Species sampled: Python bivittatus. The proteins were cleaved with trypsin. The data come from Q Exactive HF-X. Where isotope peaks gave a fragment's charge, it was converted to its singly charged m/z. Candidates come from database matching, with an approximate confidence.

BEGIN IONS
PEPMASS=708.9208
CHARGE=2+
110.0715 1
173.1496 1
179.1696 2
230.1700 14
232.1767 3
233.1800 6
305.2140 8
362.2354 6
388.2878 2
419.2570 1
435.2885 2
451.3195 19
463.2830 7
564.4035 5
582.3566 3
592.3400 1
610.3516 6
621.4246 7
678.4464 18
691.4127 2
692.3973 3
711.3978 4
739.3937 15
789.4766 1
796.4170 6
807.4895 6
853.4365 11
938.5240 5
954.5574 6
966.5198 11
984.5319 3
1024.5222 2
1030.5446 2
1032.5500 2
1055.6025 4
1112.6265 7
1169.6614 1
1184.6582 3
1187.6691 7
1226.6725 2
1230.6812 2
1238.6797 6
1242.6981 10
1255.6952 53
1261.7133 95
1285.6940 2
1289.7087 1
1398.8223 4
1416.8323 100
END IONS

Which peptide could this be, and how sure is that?
* [TMTpro]-GTFEGGLK[TMTpro] | 99%

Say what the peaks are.
305.2140 [tag ion] | 362.2354 [b1+] | 435.2885 [a2+] | 451.3195 [y1+] | 463.2830 [b2+] | 564.4035 [y2+] | 582.3566 [a3+] | 592.3400 [b3-H2O+] | 610.3516 [b3+] | 621.4246 [y3+] | 678.4464 [y4+] | 711.3978 [a4+] | 739.3937 [b4+] | 789.4766 [y5-H2O+] | 796.4170 [b5+] | 807.4895 [y5+] | 853.4365 [b6+] | 938.5240 [a7+] | 954.5574 [y6+] | 966.5198 [b7+] | 1055.6025 [y7+] | 1416.8323 [precursor+]

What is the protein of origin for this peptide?
Succinate--CoA ligase [ADP-forming] subunit beta, mitochondrial (LOC103062915, A0A9F3W1D5), residues 134 to 141 (not unique: other genes encoding it, 1).